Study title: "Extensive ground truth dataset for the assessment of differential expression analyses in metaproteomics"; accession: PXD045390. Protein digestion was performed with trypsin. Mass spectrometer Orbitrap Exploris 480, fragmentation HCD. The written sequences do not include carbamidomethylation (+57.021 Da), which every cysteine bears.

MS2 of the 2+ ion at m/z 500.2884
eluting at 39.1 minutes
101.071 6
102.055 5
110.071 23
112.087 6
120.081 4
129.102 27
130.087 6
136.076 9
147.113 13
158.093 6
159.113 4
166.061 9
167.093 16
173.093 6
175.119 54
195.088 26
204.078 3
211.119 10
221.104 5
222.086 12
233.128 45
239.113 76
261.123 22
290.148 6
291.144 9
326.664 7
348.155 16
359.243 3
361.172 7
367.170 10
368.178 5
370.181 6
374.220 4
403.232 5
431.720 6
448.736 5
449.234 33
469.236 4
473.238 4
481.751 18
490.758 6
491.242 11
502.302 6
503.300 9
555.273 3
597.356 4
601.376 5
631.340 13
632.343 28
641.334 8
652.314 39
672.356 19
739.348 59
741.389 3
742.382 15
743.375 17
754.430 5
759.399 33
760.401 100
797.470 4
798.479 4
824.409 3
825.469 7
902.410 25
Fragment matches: 175.119 [y1]; 359.243 [y3]; 601.376 [y5]; 641.334 [b6]; 754.430 [b7]; 825.469 [b8]; 158.093 [y1-17]; 101.071 [a2]; 797.470 [a8]; 102.055 [Imm-E]; 112.087 [Imm-R-17]
Matches:
#1 AGNRLEIAR, 0.90
Chemical formula: C41H74N16O13; Calculated monoisotopic mass: 998.5621 Da; Error: +0.1 ppm; Bonds covered: 4 of 8; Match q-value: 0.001; Precursor neutral mass: 998.562 Da